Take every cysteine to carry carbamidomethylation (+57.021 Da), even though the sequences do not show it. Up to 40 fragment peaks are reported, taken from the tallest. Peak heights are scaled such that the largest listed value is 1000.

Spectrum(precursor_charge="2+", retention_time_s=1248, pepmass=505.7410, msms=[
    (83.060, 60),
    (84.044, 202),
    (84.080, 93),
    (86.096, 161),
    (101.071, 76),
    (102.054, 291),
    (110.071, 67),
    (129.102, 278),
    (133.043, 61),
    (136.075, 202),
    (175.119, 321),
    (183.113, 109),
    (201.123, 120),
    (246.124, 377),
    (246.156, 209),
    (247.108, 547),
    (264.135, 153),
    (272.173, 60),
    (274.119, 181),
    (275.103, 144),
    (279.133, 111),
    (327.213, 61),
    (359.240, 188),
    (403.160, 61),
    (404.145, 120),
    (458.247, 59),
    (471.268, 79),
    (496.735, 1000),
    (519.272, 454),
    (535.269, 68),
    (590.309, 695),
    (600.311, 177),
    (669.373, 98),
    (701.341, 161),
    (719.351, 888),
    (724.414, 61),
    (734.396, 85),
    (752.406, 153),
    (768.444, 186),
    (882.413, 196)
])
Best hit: QYEACLAR, probability 99%
PTMs: only the fixed ones | Chemical formula: C42H67N13O14S | Calculated mass: 1009.4651 Da | Share of listed intensity explained: 67% | Bond coverage: 7 of 7 | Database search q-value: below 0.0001 | Source protein: Transcription factor/nuclear export subunit 2 (TGME49_270930, S8F4P7) | Residues: 1799-1806
Annotated peaks: 175.12 [y1], 246.16 [y2], 359.24 [y3], 519.27 [y4], 590.31 [y5], 719.35 [y6], 882.41 [y7], 701.34 [y6-H2O], 274.12 [b2-H2O], 275.10 [b2-NH3], 403.16 [b3-H2O], 404.15 [b3-NH3], 101.07 [a1], 264.14 [a2], 496.74 [precursor-H2O++], 84.04 [imm. E-H2O], 86.10 [imm. L/I], 102.05 [imm. E], 133.04 [imm. C(cam)], 136.08 [imm. Y]

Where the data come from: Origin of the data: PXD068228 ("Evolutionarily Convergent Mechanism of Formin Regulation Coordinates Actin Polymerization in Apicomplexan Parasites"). Origin (species): Toxoplasma gondii ME49. The sample: strain: ME49; extract: in-gel tryptic digest. enzyme=trypsin. The measurements were made on Orbitrap Eclipse.